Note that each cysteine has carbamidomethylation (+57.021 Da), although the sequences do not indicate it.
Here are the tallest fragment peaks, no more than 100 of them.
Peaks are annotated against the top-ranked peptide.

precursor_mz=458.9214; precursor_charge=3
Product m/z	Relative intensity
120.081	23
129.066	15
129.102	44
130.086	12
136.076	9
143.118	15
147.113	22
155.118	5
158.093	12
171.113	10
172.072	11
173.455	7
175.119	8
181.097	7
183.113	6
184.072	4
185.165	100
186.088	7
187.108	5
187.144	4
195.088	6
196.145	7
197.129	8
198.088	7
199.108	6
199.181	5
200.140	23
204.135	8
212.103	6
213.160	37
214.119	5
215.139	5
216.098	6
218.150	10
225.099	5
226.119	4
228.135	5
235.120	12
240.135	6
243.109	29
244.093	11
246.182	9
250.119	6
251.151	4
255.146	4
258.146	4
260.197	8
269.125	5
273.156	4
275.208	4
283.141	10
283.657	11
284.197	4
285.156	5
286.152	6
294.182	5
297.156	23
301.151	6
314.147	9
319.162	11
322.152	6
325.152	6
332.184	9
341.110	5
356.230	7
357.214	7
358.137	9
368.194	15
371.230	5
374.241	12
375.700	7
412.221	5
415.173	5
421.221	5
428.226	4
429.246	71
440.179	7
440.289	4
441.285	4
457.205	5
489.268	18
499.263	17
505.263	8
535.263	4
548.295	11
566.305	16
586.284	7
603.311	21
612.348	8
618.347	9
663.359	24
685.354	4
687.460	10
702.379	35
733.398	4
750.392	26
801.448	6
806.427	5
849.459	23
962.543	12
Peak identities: 429.246 = y4; 129.102 = y1-H2O; 243.109 = b3; 750.392 = y7; 663.359 = y6; 849.459 = y8; 200.140 = y2-H2O; 147.113 = y1; 566.305 = y5; 129.066 = b2; 130.086 = y1-NH3; 962.543 = y9; 283.657 = y5++; 283.141 = internal PNA; 218.150 = y2; 332.184 = y6++; 314.147 = b4; 375.700 = y7++; 286.152 = a4; 322.152 = internal SPH; 412.221 = y4-NH3; 285.156 = internal NAV; 225.099 = b3-H2O; 421.221 = internal VSPH; 284.197 = internal AVI
Proposed sequence: AGNAVIVSPHPNAK (confidence 0.99)
Modifications: none
Precursor error: +0.6 ppm
Matched intensity: 36%
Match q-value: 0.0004
Protein match: Acetaldehyde dehydrogenase (Acetylating) (HMPREF0397_1819, D5RF33)
Residues: 130-143
Neutral mass: 1373.742 Da
Stretches of unproven order: A1-G2, P11-N12
Likely also present: GSGVISVDGK/2 at m/z 459.75, with 204.135 = y2; 301.151 = b4; 319.162 = y3; 505.263 = y5; 618.347 = y6

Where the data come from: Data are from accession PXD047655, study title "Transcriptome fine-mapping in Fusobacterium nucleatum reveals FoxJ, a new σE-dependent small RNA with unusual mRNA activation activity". The sample was sourced from Fusobacterium nucleatum subsp. nucleatum ATCC 23726. Recorded for this sample: strain: ATCC 23726; material: cells; genome: NZ_CP028109.1. Peptides were generated by digestion with trypsin. MS/MS on Orbitrap Fusion, fragmentation by HCD.